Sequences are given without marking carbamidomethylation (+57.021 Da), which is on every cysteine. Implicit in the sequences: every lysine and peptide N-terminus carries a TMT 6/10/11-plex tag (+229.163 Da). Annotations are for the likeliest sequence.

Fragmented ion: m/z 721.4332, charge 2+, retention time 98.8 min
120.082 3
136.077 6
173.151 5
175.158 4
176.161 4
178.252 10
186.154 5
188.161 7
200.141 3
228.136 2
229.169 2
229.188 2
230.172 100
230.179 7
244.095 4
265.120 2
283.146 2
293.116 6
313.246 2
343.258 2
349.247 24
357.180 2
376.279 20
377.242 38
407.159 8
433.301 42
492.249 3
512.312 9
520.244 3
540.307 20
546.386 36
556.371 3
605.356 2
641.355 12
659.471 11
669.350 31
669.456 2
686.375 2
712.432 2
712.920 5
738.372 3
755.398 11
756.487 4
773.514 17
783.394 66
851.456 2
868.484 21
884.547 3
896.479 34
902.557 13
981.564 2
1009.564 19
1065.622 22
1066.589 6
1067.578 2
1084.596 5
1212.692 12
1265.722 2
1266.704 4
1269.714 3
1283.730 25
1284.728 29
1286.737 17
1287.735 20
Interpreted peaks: 120.082 immonium F, 136.077 immonium Y, 200.141 internal NI-CO, 228.136 internal NI, 230.172 tag ion, 244.095 internal EN, 265.120 internal YE-CO, 293.116 internal YE, 349.247 a1, 357.180 internal ENI, 376.279 y1, 377.242 b1, 407.159 internal YEN, 433.301 y2, 512.312 a2, 520.244 internal YENI, 540.307 b2, 546.386 y3, 641.355 a3, 659.471 y4, 669.350 b3, 712.432 parent-H2O²⁺, 712.920 parent-NH3²⁺, 755.398 a4, 756.487 y5-NH3, 773.514 y5, 783.394 b4, 868.484 a5, 884.547 y6-H2O, 896.479 b5, 902.557 y6, 981.564 a6, 1009.564 b6, 1065.622 y7, 1066.589 b7
Putative peptide: FYENILGK [0.99]
Error: +9.4 ppm | Matched intensity: 76% | Backbone bonds with an ion: 7 of 7 | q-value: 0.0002 | Protein match: Metal-dependent carboxypeptidase (Dhaf_2889, B8FXJ3) | Protein positions: 302-309 | Protein's organism: Desulfitobacterium hafniense | Order not fixed by the main ion series: none

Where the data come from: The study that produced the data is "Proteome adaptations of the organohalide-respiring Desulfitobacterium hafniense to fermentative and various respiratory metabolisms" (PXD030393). organism=Desulfitobacterium hafniense DCB-2. The sample: strain: DCB-2; material: cells; extract: OFF-Gel peptide fraction; fraction: 07. The protein sample was treated with trypsin for digestion. For these measurements the instrument was Orbitrap Fusion Lumos and fragmentation was done by HCD.